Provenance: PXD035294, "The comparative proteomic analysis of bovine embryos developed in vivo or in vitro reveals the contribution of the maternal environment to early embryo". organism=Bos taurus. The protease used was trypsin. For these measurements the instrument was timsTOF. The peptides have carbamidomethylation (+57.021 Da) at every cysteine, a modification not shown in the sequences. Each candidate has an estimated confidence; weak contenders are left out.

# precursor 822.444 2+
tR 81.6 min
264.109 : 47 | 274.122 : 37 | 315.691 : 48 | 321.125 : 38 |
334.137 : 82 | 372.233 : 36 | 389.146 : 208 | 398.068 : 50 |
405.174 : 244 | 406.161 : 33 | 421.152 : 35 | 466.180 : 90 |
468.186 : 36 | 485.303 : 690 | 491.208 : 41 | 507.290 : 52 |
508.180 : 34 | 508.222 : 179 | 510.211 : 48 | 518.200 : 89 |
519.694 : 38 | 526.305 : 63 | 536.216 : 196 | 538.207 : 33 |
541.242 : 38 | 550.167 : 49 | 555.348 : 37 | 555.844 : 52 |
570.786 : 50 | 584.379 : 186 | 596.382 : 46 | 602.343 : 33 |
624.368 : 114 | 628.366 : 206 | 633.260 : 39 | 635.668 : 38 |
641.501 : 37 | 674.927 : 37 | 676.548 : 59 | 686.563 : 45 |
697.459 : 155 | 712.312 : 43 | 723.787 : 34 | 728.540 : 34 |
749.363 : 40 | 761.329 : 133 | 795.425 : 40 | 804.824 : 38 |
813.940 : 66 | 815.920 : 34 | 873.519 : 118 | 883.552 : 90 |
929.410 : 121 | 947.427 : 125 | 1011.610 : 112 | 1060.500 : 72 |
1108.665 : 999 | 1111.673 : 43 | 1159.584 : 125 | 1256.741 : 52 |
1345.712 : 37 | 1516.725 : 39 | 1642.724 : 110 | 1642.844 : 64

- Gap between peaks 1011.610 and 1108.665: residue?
  It works out to 97.055, which fits proline (P) (residue mass 97.053).

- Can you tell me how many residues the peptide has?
  Residues: 16.

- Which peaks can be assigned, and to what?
  485.30,y4
584.38,y5 +V
697.46,y6 +I
883.55,y8 +SV
1011.61,y10 +GA
1108.67,y11 +P
628.37,y12 2+ +F
274.12,b3 +AAM
389.15,b4 +D
536.22,b5 +F
633.26,b6 +P
761.33,b8 +GA
947.43,b10 +SV
1060.50,b11 +I
1159.58,b12 +V
518.20,b5-H2O
929.41,b10-H2O
508.22,a5
813.94,parent-NH3 2+

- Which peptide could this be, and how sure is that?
  AAMDFPGASVIVPQLK (0.99)

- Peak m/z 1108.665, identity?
  At m/z 1108.665: y11, corresponding to the last 11 residues (PGASVIVPQLK), charge 1+.